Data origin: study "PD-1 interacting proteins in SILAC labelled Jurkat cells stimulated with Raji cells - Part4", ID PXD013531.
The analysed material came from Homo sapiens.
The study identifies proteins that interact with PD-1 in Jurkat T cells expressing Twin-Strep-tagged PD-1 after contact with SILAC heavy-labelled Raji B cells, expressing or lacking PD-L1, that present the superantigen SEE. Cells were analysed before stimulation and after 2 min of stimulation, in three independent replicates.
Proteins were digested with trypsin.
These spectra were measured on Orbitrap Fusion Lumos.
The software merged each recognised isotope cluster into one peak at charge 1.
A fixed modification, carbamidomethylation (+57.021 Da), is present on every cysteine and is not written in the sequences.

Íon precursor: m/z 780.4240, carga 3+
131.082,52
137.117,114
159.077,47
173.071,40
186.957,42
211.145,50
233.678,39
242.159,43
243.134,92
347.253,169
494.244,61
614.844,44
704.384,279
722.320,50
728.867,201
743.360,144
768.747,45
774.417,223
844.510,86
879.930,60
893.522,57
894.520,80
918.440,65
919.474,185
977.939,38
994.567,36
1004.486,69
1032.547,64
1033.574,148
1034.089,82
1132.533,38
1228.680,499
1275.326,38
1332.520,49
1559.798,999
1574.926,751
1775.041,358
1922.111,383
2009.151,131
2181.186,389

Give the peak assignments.
242.16 is y2 | 494.24 is y4 | 704.38 is y6 | 919.47 is y8 | 1228.68 is y11 | 614.84 is y11 2+ | 1574.93 is y14 | 844.51 is y15 2+ | 1775.04 is y16 | 1922.11 is y17 | 2009.15 is y18 | 2181.19 is y20 | 159.08 is b2 | 137.12 is y1-H2O | 131.08 is a2 | 774.42 is parent-H2O 3+ | 211.15 is LP internal | 347.25 is PLK[Label:13C(6)15N(2)] internal

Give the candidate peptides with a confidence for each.
ASDGSFSLPLK[Label:13C(6)15N(2)]PVISQPIHDSK[Label:13C(6)15N(2)]
Estimated probability: 99%
Other candidates: none close